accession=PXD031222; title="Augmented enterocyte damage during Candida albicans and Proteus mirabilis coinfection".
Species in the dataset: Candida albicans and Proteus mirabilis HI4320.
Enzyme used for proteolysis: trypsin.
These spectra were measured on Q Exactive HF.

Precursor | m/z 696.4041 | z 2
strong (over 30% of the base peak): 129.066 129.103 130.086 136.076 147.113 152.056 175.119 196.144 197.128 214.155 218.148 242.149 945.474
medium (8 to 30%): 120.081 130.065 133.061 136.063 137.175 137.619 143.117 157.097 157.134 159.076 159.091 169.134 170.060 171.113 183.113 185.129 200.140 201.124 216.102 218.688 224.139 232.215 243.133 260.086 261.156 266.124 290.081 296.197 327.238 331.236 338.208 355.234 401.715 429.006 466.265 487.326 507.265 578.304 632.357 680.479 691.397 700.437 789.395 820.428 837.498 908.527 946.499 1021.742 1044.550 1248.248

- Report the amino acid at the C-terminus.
  Lysine [K].

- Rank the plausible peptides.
  QIIEAHGGVGVIAK
Est. probability: 0.99

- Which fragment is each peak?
  129.103	y1-H2O
130.086	y1-NH3
147.113	y1
157.097	internal-GV
157.134	internal-IA-CO
185.129	internal-IA
200.140	y2-H2O
201.124	y2-NH3
214.155	a2
218.148	y2
224.139	b2-H2O
242.149	b2
243.133	internal-IE
266.124	internal-AHG
327.238	a3
331.236	y3
338.208	b3-NH3
355.234	b3
466.265	b4-H2O
487.326	y5
700.437	y8
789.395	b8-NH3
837.498	y9
908.527	y10
945.474	b10-NH3
1044.550	b11-NH3

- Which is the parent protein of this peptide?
  DNA-binding prophage protein (PMI2090, B4F1A0, Proteus mirabilis), residues 60 to 73.

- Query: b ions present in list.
  b2 and b3.